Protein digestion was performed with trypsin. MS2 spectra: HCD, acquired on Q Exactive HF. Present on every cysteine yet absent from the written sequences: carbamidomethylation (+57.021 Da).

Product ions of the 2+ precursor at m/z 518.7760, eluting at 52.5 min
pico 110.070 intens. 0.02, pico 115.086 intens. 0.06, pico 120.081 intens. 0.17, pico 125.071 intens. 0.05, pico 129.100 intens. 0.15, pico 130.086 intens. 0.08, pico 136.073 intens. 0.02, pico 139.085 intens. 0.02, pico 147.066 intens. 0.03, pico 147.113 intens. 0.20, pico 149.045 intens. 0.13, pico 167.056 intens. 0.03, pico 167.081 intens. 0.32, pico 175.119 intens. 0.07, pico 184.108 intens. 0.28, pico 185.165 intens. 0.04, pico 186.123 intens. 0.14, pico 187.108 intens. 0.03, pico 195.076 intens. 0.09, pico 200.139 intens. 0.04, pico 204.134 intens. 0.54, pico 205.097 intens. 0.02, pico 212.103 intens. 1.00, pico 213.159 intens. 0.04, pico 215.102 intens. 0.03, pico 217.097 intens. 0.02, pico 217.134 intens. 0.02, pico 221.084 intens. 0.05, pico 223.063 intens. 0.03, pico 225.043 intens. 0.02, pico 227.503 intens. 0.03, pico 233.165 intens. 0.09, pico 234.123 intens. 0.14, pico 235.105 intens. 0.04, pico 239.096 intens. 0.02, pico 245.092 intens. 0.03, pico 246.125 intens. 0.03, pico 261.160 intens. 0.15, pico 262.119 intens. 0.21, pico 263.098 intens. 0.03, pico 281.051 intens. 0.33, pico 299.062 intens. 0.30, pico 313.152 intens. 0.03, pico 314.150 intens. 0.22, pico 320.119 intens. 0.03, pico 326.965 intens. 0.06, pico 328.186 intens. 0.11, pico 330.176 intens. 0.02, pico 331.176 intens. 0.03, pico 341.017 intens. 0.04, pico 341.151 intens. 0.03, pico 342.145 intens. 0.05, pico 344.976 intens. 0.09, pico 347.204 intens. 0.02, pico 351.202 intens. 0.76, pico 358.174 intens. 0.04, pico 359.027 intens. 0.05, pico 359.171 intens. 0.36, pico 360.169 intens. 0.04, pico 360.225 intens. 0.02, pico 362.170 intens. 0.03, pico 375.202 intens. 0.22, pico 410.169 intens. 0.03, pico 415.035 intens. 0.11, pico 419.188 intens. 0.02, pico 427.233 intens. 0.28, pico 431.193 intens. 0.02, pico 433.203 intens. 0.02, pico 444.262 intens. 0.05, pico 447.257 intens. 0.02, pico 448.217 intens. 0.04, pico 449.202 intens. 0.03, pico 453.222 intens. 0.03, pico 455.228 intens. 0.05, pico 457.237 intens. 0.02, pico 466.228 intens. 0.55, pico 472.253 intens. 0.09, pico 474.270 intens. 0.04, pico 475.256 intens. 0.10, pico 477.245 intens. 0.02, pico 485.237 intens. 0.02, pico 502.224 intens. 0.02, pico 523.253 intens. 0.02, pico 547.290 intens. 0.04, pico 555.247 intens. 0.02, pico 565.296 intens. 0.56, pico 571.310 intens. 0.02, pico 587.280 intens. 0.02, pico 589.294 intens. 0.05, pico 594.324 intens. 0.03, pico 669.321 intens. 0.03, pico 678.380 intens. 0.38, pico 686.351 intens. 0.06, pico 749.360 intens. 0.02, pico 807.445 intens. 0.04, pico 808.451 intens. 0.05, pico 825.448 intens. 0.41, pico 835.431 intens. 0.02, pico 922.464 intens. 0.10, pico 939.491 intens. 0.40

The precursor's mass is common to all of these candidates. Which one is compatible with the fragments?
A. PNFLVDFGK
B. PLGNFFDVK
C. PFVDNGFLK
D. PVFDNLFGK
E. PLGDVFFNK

Best fit: A

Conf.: very strong
Identified fragments:
m/z 120.081: immonium F
m/z 130.086: y(1)-NH3
m/z 147.113: y(1)
m/z 184.108: a(2)
m/z 185.165: int LV-CO
m/z 186.123: y(2)-H2O
m/z 187.108: y(2)-NH3
m/z 195.076: b(2)-NH3
m/z 204.134: y(2)
m/z 205.097: int FG
m/z 212.103: b(2)
m/z 213.159: int LV
m/z 215.102: int VD
m/z 233.165: int FL-CO
m/z 234.123: int NF-CO
m/z 261.160: int FL
m/z 262.119: int NF
m/z 328.186: int LVD
m/z 331.176: a(3)
m/z 342.145: b(3)-NH3
m/z 351.202: y(3)
m/z 359.171: b(3)
m/z 360.225: int FLV
m/z 362.170: int VDF
m/z 375.202: int NFL
m/z 444.262: a(4)
m/z 448.217: y(4)-H2O
m/z 449.202: y(4)-NH3
m/z 455.228: b(4)-NH3
m/z 466.228: y(4)
m/z 472.253: b(4)
m/z 474.270: int NFLV
m/z 475.256: int FLVD
m/z 547.290: y(5)-H2O
m/z 565.296: y(5)
m/z 669.321: b(6)-NH3
m/z 678.380: y(6)
m/z 686.351: b(6)
m/z 807.445: y(7)-H2O
m/z 825.448: y(7)
m/z 922.464: y(8)-NH3
m/z 939.491: y(8)